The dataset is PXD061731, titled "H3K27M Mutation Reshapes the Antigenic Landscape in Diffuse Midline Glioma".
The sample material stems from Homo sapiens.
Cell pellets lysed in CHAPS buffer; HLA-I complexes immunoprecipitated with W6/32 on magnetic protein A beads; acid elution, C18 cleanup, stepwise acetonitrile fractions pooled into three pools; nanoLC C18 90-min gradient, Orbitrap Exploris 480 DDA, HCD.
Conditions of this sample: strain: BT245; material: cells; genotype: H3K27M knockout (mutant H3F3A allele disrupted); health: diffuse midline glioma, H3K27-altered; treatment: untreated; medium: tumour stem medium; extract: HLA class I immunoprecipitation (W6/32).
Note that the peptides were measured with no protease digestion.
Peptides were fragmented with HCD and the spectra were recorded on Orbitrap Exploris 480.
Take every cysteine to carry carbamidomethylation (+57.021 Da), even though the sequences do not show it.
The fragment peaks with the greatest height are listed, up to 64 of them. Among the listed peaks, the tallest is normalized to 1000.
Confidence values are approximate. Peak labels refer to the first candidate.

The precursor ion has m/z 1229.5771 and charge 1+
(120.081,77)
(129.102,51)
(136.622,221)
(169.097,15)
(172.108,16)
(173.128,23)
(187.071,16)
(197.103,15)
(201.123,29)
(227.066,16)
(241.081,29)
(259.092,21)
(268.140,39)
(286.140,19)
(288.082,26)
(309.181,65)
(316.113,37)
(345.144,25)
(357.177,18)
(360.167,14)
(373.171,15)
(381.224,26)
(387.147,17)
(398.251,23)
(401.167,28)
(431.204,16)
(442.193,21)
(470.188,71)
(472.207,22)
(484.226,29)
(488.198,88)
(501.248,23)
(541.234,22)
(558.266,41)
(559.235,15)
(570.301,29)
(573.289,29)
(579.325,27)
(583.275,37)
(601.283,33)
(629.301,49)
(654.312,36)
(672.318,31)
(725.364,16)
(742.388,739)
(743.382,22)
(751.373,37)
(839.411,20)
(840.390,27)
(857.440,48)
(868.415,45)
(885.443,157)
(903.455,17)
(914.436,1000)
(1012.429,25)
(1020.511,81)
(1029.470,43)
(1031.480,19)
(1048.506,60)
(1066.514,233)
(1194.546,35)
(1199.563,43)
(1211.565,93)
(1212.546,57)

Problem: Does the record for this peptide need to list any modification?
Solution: No, none to report.

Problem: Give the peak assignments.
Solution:
- 345.144: y2 +YY
- 501.248: y3 +R
- 558.266: y4 +G
- 629.301: y5 +A
- 742.388: y6 +L
- 914.436: y8 +GD
- 1029.470: y9 +D
- 201.123: b2 +SL
- 373.171: b4 +DG
- 488.198: b5 +D
- 601.283: b6 +L
- 672.318: b7 +A
- 885.443: b9 +GR
- 1048.506: b10 +Y
- 725.364: y6-NH3
- 839.411: y7-H2O
- 840.390: y7-NH3
- 1012.429: y9-NH3
- 470.188: b5-H2O
- 583.275: b6-H2O
- 654.312: b7-H2O
- 868.415: b9-NH3
- 1031.480: b10-NH3
- 173.128: a2
- 573.289: a6
- 1020.511: a10
- 1211.565: precursor-H2O
- 1212.546: precursor-NH3
- 286.140: internal LDG
- 288.082: internal DGD
- 357.177: internal GDLA
- 398.251: internal LAGR
- 401.167: internal LDGD

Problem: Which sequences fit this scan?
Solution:
1. SLDGDLAGRYY (almost certain)

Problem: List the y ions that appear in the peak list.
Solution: y2, y3, y4, y5, y6, y8 and y9.

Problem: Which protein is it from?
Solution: Creatine kinase B-type (CKB, P12277), residues 164 to 174.

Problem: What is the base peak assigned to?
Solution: For m/z 914.436, the assignment is y8: the last 8 residues (GDLAGRYY), charge 1+.